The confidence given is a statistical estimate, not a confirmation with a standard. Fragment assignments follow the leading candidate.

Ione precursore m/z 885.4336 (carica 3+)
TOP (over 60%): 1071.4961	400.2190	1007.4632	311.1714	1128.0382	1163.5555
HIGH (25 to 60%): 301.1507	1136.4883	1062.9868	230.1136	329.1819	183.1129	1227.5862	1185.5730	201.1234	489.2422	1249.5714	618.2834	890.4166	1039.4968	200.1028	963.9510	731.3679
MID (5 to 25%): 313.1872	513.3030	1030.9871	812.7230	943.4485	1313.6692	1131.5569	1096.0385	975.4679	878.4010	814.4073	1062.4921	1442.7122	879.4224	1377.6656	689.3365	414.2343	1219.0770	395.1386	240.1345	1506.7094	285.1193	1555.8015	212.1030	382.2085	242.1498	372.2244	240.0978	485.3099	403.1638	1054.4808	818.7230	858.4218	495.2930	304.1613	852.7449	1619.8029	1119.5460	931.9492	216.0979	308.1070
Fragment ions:
- y2, 304.1613
- y4, 489.2422
- y5, 618.2834
- y6, 731.3679
- y7, 878.4010
- y9, 1136.4883
- y10, 1249.5714
- y11, 1377.6656
- y11 2+, 689.3365
- y12, 1506.7094
- y13, 1619.8029
- y14 2+, 890.4166
- y15 2+, 963.9510
- y17 2+, 1071.4961
- y18 2+, 1128.0382
- y19 2+, 1163.5555
- y20 2+, 1227.5862
- y20 3+, 818.7230
- b2, 201.1234
- b3, 329.1819
- b4, 400.2190
- b5, 513.3030
- y7-CH4SO, 814.4073
- y8-CH4SO, 943.4485
- y10-CH4SO, 1185.5730
- y11-CH4SO, 1313.6692
- y12-CH4SO, 1442.7122
- y13-CH4SO, 1555.8015
- y14-CH4SO 2+, 858.4218
- y15-CH4SO 2+, 931.9492
- y17-CH4SO 2+, 1039.4968
- y17-H2O 2+, 1062.4921
- y17-NH3 2+, 1062.9868
- y18-CH4SO 2+, 1096.0385
- y20-NH3 2+, 1219.0770
- b2-H2O, 183.1129
- b3-H2O, 311.1714
- b4-H2O, 382.2085
- b5-H2O, 495.2930
- b10-NH3, 1131.5569
- a4, 372.2244
- a5, 485.3099
- parent-H2O 3+, 879.4224
- internal QA, 200.1028
- internal TQ-H2O, 212.1030
- internal QS, 216.0979
- internal TQ, 230.1136
- internal IQ, 242.1498
- internal TQA, 301.1507
- internal FC(cam), 308.1070
- internal QAI, 313.1872
- internal SFC(cam), 395.1386
- internal C(cam)LE, 403.1638
- internal TQAI, 414.2343
Leading candidate: VTQAIQSFC(cam)LEKIEEM(ox)LENAER (confidence 99%)
PTMs: carbamidomethylation on C9 and oxidation on M16 | Elemental formula: C112H184N30O40S2 | Explained intensity: 87% | Backbone bonds with an ion: 16 of 21 | Organism: Homo sapiens | Observed mass: 2653.279 Da | Residues whose order the peaks leave open: V1-T2, Q6-S7, N19-A20, E21-R22

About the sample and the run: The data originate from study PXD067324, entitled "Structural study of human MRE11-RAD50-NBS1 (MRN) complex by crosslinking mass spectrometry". The sample originates from Homo sapiens. Protease for the digest: trypsin. Instrument for these spectra: Orbitrap Exploris 480. Multiply charged fragments may be listed at their singly charged m/z, since the data were charge-deconvoluted.